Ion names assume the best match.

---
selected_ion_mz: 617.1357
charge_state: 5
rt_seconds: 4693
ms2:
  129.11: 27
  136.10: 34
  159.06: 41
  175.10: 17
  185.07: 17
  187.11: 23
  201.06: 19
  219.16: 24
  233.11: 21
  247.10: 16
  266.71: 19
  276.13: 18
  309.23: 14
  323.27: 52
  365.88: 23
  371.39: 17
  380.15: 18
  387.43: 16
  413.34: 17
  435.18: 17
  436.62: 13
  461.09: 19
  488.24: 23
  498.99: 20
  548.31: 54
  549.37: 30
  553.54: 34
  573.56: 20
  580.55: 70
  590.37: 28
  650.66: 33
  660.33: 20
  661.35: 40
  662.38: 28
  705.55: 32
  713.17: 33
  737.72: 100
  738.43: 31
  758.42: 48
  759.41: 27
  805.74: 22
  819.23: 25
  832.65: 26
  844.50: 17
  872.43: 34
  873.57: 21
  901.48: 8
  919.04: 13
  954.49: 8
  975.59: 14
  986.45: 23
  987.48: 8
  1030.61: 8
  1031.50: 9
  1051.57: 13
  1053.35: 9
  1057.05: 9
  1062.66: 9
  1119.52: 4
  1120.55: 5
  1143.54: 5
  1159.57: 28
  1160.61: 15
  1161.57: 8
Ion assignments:
- immonium Y, 136.10
- y1, 175.10
- y2, 276.13
- b5 2+, 323.27
- b3, 435.18
- y9 2+, 488.24
- b4, 548.31
- y11 2+, 580.55
- y5, 590.37
- y18 3+, 650.66
- y6, 661.35
- y20 3+, 737.72
- b6, 758.42
- b6 iso1, 759.41
- y15 2+ or b13 2+, 805.74
- b7, 872.43
- b7 iso1, 873.57
- y17 2+, 919.04
- y9 or y18 2+, 975.59
- y19 2+, 1057.05
- y10, 1062.66
- y11, 1159.57
- y11 iso1, 1160.61
Best candidate: DYRIPLNPYLNLHSLLPSSNLAGKETR (confident)
PTMs: none; Chemical formula: C138H221N39O41; Monoisotopic mass: 3080.6407 Da; Precursor error: +0.5 ppm; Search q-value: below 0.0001; Observed mass: 3080.642 Da; Order not fixed by the main ion series: D1-R3, N11-L16, S19-L21, G23-E25

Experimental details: The sample comes from Mus musculus. The peptides result from digestion with trypsin. MS/MS on Orbitrap Fusion, fragmentation by HCD. MS2 resolution: low (0.5 m/z tolerance).